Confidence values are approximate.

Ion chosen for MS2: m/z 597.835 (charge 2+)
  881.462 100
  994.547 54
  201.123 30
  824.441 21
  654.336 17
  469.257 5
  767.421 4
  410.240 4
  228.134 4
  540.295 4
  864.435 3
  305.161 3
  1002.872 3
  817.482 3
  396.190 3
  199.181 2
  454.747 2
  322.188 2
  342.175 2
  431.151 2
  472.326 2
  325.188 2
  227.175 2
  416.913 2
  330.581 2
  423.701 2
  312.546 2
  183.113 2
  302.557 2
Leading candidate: SIIGGLNAFFR
Estimated probability: 99%
Alternatives: none in contention
Chemical formula: C56H87N15O14; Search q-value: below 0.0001; Source protein: VWFA domain-containing protein (CT0062, Q8KGA6); Position in protein: 291-301
Identified fragments:
m/z 881.462: y8
m/z 994.547: y9
m/z 201.123: b2
m/z 824.441: y7
m/z 654.336: y5
m/z 469.257: y3
m/z 767.421: y6
m/z 410.240: b5-18
m/z 228.134: LN internal
m/z 540.295: y4
m/z 864.435: y8-17
m/z 305.161: y2-17
m/z 199.181: II-28 internal
m/z 322.188: y2
m/z 342.175: GGLN internal
m/z 227.175: II internal
m/z 183.113: b2-18

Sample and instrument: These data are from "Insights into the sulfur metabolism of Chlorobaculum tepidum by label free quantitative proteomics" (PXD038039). Taxonomy: Chlorobaculum tepidum TLS. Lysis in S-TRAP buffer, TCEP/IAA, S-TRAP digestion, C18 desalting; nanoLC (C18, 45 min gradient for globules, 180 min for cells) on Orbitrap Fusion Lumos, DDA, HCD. Recorded for this sample: material: whole cell lysate; time: 40 hours post incubation. Proteins were proteolysed with trypsin. Peptides were fragmented with HCD.